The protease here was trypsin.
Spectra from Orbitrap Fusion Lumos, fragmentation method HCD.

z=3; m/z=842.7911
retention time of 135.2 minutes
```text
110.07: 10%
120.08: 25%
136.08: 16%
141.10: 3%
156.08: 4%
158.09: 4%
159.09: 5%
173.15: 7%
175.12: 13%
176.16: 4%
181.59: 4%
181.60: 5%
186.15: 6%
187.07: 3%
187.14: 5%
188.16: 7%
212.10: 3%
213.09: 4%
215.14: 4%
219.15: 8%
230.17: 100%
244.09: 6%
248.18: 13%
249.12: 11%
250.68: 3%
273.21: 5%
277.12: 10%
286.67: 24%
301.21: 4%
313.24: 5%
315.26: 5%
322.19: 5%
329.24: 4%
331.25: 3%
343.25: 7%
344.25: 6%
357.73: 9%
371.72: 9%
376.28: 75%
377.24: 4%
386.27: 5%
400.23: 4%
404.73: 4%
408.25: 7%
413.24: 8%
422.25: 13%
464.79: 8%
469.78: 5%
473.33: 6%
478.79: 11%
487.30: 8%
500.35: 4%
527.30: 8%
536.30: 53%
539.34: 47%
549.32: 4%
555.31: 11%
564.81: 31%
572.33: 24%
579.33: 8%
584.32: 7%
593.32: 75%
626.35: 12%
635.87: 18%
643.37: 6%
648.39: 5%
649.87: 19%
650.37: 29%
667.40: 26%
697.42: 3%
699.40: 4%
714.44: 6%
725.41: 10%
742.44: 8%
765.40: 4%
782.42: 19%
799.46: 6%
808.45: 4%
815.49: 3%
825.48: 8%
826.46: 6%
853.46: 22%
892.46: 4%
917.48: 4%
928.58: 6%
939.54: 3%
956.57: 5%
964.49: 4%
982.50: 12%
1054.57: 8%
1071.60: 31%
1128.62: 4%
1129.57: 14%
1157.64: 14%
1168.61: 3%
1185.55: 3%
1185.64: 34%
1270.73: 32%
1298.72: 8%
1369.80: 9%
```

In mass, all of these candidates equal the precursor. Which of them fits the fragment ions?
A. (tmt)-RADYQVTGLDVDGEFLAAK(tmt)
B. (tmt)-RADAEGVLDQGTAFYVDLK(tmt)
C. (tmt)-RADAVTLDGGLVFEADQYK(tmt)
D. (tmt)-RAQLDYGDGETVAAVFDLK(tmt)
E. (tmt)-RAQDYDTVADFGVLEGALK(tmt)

C.

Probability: 99%
Identified fragments:
- intact tag, 230.17
- y1, 376.28
- b10++, 593.32
- b8++, 536.30
- y2, 539.34
- b10, 1185.64
- a11, 1270.73
- b9++, 564.81
- b8, 1071.60
- y3-NH3, 650.37
- y3, 667.40
- imm F, 120.08
- b3, 572.33
- b3++, 286.67
- y5, 853.46
- b11++, 649.87
- y4, 782.42
- imm Y, 136.08
- y7, 1129.57
- a10, 1157.64
- b6++, 422.25
- b4-NH3, 626.35
- y6, 982.50
- b3-NH3, 555.31
- FE-CO internal, 249.12
- b7++, 478.79
- b5-NH3, 725.41
- FE internal, 277.12
- b5++, 371.72
- b8-NH3, 1054.57
- b6-H2O++, 413.24
- b11, 1298.72
- b6-H2O, 825.48
- b8-H2O++, 527.30
- b5, 742.44
- b10-H2O++, 584.32
- b6-NH3, 826.46
- b4, 643.37
- a7, 928.58
- a5, 714.44
- DQ internal, 244.09
- b7, 956.57
- b4++, 322.19
- b1, 386.27
- TL-CO internal, 187.14
- b7-H2O++, 469.78
- y6-H2O, 964.49
- b12++, 699.40
- TL internal, 215.14
- b9, 1128.62
- y4-NH3, 765.40
- AD internal, 187.07
- b7-NH3, 939.54
- b10-NH3, 1168.61